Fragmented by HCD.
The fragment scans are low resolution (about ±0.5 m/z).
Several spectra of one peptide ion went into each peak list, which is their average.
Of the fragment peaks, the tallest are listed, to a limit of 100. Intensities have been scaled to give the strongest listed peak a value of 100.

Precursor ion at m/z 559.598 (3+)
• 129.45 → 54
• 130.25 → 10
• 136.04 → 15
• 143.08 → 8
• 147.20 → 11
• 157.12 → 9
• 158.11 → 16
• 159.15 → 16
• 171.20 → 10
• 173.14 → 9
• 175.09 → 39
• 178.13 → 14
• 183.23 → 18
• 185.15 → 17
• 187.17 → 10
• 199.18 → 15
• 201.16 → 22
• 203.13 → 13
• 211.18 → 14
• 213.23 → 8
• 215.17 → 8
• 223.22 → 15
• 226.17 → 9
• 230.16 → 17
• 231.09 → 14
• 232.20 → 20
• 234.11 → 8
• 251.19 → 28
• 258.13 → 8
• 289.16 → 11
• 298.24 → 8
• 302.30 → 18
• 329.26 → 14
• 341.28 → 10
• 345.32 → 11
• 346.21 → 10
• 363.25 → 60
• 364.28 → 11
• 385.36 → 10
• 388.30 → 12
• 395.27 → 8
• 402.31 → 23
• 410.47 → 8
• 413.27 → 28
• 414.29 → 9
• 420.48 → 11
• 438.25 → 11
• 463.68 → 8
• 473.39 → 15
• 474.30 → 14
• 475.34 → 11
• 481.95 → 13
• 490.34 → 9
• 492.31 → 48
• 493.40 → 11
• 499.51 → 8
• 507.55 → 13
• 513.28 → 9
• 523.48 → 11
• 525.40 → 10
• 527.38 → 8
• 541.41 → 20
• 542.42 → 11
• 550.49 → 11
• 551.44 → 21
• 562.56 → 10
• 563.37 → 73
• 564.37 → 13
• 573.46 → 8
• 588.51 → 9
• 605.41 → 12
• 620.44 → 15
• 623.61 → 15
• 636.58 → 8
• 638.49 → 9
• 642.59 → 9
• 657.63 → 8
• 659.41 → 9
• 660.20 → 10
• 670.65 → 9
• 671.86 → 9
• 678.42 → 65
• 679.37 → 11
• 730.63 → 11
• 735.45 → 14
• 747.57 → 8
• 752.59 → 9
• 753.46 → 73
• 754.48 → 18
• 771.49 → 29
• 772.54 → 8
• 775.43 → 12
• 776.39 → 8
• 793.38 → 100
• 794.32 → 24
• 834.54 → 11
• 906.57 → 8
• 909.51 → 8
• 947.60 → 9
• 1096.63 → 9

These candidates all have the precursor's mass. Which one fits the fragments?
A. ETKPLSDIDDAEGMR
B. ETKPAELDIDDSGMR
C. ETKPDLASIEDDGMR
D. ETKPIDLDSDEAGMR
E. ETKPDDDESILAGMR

The peptide is ETKPLSDIDDAEGMR (A).

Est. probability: 0.99
Peak annotations: y1 +R 175.09; y3 +GM 363.25; y4 +E 492.31; y5 +A 563.37; y6 +D 678.42; y7 +D 793.38; y8 +I 906.57; b7 771.49; b3-H2O 341.28; b5-H2O 551.44; b7-H2O 753.46; b10-H2O 1096.63; a2 203.13; y3 iso1 364.28; y4 iso1 493.40; y5 iso1 564.37; y6 iso1 679.37; b7-H2O iso1 754.48; b7 iso1 772.54; y7 iso1 794.32